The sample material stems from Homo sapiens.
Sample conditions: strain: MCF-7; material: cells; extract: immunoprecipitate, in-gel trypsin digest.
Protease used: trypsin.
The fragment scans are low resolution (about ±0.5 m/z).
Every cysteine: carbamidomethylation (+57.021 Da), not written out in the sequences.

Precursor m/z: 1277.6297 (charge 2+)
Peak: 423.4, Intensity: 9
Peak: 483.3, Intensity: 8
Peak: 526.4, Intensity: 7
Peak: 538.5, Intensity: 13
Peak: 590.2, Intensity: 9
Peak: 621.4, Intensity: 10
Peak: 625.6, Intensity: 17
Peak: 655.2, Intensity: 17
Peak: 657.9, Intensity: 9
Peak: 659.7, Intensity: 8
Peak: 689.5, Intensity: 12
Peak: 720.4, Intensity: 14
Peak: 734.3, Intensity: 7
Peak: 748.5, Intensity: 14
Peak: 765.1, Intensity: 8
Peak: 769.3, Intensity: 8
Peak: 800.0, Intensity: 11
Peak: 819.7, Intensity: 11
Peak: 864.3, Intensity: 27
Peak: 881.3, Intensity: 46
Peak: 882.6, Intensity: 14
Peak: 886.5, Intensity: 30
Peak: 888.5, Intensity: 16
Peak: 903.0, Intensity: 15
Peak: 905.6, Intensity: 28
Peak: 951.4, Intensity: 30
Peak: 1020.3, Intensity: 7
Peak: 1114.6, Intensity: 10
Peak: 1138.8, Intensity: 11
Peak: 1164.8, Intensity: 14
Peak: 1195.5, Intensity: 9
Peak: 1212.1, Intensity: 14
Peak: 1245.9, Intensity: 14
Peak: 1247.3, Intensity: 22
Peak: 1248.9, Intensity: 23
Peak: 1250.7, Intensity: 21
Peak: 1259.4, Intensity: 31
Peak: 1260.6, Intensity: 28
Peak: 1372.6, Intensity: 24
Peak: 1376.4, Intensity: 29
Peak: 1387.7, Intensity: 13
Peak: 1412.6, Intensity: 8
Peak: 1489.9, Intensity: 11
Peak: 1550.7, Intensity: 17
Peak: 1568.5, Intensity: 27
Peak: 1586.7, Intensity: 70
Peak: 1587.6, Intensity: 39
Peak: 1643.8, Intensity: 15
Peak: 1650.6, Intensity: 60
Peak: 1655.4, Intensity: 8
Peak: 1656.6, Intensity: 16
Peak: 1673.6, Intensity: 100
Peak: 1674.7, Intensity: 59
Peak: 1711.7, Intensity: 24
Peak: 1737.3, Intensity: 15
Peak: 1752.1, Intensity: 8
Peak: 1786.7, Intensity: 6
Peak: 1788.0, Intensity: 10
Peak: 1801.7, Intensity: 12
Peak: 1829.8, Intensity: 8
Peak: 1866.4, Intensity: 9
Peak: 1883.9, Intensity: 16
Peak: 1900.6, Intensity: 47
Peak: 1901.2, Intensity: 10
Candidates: {"M(ox)LM(ox)FVNISPLEENVSESLNSLR": 0.99}
PTMs: oxidation on M1 and oxidation on M3; Molecular formula: C109H180N28O38S2; Theoretical neutral mass: 2553.2455 Da; Error: -0.2 ppm; Matched intensity: 41%; Protein: Kinesin-like protein KIFC1 (KIFC1, Q9BW19); Residues: 634-655; Protein's organism: Homo sapiens; Measured neutral mass: 2553.245 Da; Residues the ladder does not order: M1-V5, P9-L10, E12-N13, V14-E16, S17-R22
Ions assigned: 1673.6 y15 | 1586.7 y14 | 1674.7 y15+i | 1900.6 y17 | 881.3 b7 | 1587.6 y14+i | 951.4 b8-NH3 or y17(2+) | 1376.4 y12 | 864.3 b7-NH3 | 1247.3 y11 | 1550.7 b13 | 1656.6 y15-NH3 | 689.5 y6 | 1786.7 y16